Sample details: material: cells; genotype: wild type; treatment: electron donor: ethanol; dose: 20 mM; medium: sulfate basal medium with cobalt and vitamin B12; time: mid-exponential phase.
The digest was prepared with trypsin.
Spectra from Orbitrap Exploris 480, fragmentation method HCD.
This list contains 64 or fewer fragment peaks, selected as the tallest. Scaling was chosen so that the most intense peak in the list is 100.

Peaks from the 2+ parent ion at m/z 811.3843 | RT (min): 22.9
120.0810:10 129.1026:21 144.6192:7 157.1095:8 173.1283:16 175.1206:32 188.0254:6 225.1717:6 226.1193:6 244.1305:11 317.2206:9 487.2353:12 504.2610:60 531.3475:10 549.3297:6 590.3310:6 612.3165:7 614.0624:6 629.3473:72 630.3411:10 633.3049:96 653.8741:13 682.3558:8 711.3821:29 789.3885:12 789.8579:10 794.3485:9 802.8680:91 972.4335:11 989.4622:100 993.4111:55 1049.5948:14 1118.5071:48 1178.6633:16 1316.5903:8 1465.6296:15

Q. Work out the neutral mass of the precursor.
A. Using (m/z − 1.00728) × 2, the mass is 1620.754 Da.

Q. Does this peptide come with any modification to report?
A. No modification to report.

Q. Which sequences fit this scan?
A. RIMLDNMDEPTMR
Assignment confidence: firm, 99%
Not ruled out: none

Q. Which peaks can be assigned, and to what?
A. 175.1206 y1 | 504.2610 y4 | 633.3049 y5 | 993.4111 y8 | 1465.6296 y12 | 629.3473 b5 | 989.4622 b8 | 1118.5071 b9 | 1316.5903 b11 | 157.1095 y1-H2O | 487.2353 y4-NH3 | 612.3165 b5-NH3 | 972.4335 b8-NH3 | 802.8680 precursor-NH3^2